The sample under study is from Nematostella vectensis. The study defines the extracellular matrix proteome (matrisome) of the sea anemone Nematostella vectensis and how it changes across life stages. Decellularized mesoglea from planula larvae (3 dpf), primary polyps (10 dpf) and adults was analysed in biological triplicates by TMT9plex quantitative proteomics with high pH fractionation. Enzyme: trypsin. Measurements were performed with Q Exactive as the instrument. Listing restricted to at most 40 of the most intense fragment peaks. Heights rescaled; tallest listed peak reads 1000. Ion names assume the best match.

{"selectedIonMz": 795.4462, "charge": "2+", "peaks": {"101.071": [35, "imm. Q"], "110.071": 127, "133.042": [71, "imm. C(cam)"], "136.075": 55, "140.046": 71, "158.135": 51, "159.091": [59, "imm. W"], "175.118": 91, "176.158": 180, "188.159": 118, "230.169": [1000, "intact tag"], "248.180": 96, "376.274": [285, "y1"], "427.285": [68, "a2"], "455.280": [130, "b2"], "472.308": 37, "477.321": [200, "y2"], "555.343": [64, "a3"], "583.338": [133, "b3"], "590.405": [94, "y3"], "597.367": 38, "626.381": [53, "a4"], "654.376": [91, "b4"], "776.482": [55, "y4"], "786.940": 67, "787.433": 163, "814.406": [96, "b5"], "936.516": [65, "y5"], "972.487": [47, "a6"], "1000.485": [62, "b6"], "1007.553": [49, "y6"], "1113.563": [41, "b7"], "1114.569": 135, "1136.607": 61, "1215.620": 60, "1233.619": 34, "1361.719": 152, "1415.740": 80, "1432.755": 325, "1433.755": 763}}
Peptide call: [TMT6plex]-PQQAC[Carbamidomethyl]WLTK[TMT6plex] (confident, 99%)
PTMs: a TMT 6/10/11-plex tag on the N-terminus, carbamidomethylation on C5 and a TMT 6/10/11-plex tag on K9
Molecular formula: C66[13C]8H118N16[15N]2O18S
Theoretical neutral mass: 1588.8801 Da
Cleavages seen: 7 of 8
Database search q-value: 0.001
From protein: Coronin (NEMVEDRAFT_v1g12130, A7SAI2)
Residues: 218-226
Taxon: Nematostella vectensis
Precursor neutral mass: 1588.878 Da